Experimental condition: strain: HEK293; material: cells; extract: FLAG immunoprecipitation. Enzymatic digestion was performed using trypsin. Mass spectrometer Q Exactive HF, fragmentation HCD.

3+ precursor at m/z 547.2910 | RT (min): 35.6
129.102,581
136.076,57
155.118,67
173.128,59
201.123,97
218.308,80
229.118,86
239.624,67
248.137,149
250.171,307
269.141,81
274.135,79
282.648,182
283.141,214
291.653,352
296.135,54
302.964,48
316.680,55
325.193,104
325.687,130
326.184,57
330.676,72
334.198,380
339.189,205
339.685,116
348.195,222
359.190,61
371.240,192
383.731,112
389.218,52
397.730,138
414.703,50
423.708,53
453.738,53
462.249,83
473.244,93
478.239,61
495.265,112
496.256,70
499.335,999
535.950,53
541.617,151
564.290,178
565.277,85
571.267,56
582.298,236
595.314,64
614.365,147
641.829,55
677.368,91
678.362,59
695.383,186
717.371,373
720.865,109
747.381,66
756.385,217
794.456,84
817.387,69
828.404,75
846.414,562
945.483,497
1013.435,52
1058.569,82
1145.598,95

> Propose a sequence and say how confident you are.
{"KASAHSIVECDPVRK": "very high"}

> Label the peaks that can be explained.
499.335 is y4 | 250.171 is y4^2+ | 614.365 is y5 | 717.371 is y6 | 359.190 is y6^2+ | 846.414 is y7 | 423.708 is y7^2+ | 945.483 is y8 | 473.244 is y8^2+ | 1058.569 is y9 | 1145.598 is y10 | 641.829 is y11^2+ | 720.865 is y13^2+ | 756.385 is y14^2+ | 495.265 is b5 | 248.137 is b5^2+ | 582.298 is b6 | 291.653 is b6^2+ | 695.383 is b7 | 348.195 is b7^2+ | 794.456 is b8 | 397.730 is b8^2+ | 462.249 is b9^2+ | 571.267 is b11^2+ | 747.381 is b14^2+ | 129.102 is y1-H2O | 828.404 is y7-H2O | 414.703 is y7-H2O^2+ | 478.239 is b5-NH3 | 239.624 is b5-NH3^2+ | 564.290 is b6-H2O | 565.277 is b6-NH3 | 282.648 is b6-H2O^2+ | 283.141 is b6-NH3^2+ | 677.368 is b7-H2O | 678.362 is b7-NH3 | 339.189 is b7-H2O^2+ | 339.685 is b7-NH3^2+ | 389.218 is b8-NH3^2+ | 453.738 is b9-NH3^2+ | 541.617 is p-NH3^3+ | 173.128 is int. SI-CO | 201.123 is int. SI | 229.118 is int. VE | 296.135 is int. SAH

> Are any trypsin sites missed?
Count: 2. Location: after K1 and R14.

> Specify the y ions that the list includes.
y4, y5, y6, y7, y8, y9, y10, y11, y13 and y14.

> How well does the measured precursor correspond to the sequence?
We calculate m/z 547.2910, so the error is 0.0 ppm.